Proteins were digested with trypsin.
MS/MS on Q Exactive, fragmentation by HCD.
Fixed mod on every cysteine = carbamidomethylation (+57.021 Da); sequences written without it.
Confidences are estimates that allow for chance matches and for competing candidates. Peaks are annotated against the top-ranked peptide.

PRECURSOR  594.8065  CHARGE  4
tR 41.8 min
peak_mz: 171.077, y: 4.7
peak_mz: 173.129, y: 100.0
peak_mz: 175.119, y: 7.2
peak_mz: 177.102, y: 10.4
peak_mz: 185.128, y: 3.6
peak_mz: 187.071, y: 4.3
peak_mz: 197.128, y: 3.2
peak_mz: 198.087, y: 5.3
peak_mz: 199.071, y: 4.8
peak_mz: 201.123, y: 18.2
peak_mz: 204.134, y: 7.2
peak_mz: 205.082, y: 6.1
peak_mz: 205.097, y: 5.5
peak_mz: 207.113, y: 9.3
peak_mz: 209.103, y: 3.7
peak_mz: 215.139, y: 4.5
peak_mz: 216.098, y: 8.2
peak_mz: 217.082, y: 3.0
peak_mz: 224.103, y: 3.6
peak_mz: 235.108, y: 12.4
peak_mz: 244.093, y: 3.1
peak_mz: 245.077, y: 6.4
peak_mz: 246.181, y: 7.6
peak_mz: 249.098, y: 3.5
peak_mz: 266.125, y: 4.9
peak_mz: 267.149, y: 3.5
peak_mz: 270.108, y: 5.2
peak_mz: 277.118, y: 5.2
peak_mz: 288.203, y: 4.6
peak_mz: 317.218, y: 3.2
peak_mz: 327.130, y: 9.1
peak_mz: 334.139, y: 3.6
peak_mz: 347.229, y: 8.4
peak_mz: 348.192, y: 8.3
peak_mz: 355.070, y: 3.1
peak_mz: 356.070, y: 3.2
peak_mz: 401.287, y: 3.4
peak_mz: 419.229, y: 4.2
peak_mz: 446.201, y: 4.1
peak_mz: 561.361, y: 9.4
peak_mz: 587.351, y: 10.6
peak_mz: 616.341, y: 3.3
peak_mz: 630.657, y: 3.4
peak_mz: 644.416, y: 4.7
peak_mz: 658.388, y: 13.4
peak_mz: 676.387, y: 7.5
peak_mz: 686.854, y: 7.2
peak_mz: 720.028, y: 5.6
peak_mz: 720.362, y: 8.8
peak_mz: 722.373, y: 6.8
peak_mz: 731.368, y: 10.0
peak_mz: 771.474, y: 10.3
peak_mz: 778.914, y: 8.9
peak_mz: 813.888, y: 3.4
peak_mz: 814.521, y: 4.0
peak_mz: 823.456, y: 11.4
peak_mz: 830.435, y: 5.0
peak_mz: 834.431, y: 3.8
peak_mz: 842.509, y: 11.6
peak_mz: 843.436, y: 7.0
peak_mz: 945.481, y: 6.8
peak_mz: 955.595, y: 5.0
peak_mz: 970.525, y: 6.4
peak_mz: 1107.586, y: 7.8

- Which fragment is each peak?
  246.181	y2
347.229	y3
561.361	y5
676.387	y6
823.456	y7
970.525	y8
1107.586	y9
686.854	y11++
722.373	y12++
778.914	y13++
843.436	y14++
945.481	y16++
630.657	y16+++
201.123	b2
834.431	y14-H2O++
173.129	a2
177.102	int GF-CO
185.128	int LA
197.128	int TL-H2O
198.087	int QS-H2O
199.071	int DT-H2O
205.097	int GF
209.103	int AH
215.139	int TL
216.098	int QS
217.082	int DT
266.125	int HQ
277.118	int FE
334.139	int GFE

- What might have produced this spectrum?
  SLQSAGFELAHQHFFDTLTVK
Confidence: 99%
Probably mixed in: AYLALAGEIIR (2+), giving y1 175.119, b2 235.108, y2 288.203, b3 348.192, y3 401.287, b4 419.229, y5 587.351, y6 658.388, y7 771.474, y8 842.509, y9 955.595